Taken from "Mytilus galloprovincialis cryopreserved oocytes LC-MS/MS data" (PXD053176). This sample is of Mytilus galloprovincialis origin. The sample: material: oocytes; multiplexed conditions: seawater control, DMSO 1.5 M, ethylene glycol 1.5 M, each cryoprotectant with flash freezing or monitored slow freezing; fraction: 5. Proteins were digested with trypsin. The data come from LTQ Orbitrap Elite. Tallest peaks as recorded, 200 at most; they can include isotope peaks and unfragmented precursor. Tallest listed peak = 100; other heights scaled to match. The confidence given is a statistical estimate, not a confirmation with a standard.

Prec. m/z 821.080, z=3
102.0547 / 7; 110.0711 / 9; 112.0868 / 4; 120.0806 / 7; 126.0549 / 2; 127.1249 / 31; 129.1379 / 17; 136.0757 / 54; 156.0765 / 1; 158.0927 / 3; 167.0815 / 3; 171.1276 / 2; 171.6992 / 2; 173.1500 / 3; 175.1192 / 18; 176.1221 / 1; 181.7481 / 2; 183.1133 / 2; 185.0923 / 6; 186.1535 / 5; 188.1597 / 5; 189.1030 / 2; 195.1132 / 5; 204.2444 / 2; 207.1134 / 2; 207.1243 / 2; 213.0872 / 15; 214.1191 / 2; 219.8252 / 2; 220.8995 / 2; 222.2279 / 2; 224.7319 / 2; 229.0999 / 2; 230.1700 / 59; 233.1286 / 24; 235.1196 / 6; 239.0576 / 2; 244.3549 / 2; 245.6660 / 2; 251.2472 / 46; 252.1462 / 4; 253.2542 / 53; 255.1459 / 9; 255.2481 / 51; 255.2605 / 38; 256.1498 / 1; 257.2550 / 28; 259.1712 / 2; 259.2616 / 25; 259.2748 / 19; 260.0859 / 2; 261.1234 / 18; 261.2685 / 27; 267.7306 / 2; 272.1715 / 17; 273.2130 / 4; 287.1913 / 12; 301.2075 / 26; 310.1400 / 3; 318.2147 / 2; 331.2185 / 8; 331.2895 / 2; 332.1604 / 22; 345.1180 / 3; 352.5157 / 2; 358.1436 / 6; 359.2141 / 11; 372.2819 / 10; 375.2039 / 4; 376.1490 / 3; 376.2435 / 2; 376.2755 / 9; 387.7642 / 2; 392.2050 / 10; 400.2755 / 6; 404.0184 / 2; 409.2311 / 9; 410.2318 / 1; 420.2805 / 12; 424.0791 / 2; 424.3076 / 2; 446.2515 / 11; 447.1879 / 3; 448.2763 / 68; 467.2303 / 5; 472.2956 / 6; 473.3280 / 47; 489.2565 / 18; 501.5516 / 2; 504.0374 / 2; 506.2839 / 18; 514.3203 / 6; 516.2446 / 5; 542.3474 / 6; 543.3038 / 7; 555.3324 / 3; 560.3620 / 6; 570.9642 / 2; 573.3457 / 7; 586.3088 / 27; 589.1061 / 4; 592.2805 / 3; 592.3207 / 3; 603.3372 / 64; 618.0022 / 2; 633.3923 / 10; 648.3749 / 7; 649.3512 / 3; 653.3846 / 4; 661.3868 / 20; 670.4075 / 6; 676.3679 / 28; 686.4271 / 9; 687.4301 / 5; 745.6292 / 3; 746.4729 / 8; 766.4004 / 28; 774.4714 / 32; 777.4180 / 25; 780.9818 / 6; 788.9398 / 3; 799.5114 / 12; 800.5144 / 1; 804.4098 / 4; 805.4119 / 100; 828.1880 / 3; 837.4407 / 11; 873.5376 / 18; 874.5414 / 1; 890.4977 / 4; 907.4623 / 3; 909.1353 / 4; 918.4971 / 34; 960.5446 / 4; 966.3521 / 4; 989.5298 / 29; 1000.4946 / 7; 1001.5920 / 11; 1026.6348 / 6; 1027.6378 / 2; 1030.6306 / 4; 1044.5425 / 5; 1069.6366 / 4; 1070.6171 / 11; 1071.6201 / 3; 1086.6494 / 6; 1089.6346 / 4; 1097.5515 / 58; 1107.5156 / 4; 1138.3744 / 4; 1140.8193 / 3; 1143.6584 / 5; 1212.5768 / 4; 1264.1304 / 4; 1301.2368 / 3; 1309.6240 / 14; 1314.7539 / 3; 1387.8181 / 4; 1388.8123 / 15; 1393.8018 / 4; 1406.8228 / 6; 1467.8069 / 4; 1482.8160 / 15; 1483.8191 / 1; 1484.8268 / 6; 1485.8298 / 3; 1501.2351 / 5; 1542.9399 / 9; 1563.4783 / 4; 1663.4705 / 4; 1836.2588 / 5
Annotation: y1 = 175.1192; y3 = 409.2311; y4 = 506.2839; y5 = 603.3372; y6 = 766.4004; y7 = 837.4407; y8 = 1000.4946; y9 = 1097.5515; y10 = 1212.5768; y11 = 1309.6240; b1 = 301.2075; b2 = 448.2763; b4 = 676.3679; b5 = 805.4119; b6 = 918.4971; b7 = 989.5298; y1-NH3 = 158.0927; y3-NH3 = 392.2050; y4-NH3 = 489.2565; y5-NH3 = 586.3088; a1 = 273.2130; a2 = 420.2805; a4 = 648.3749; a5 = 777.4180; a6 = 890.4977; internal PD-CO = 185.0923; internal PP = 195.1132; internal PH-CO = 207.1243; internal PD = 213.0872; internal PM = 229.0999; internal YP-CO = 233.1286; internal PH = 235.1196; internal YP = 261.1234; internal PDP = 310.1400; internal AYP = 332.1604; internal PME = 358.1436; internal YPD = 376.1490; internal AYPD = 447.1879; internal PYAYP = 592.2805; imm. E = 102.0547; imm. H = 110.0711; imm. R-NH3 = 112.0868; imm. F = 120.0806; imm. Y = 136.0757; tag ion = 230.1700; reporter = 127.1249; reporter = 129.1379; y1 13C = 176.1221; y3 13C = 410.2318
Peptide call: [+229.1629]-AFPMELAYPDPYAYPPPHR (0.95); or [+229.1629]-AFPMELAYPDPYAYPPHPR (0.05)
Two adjacent residues could be the other way round.
Modified residues: a TMT 6/10/11-plex tag on the N-terminus
Calculated monoisotopic mass: 2460.2139 Da
Intensity explained: 51%
Bond coverage: 16 of 18
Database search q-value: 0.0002
Protein match: Uncharacterized protein (MGAL_10B027345, A0A8B6CYL1)
Protein positions: 259-277
Order not fixed by the main ion series: P3-M4, P17-H18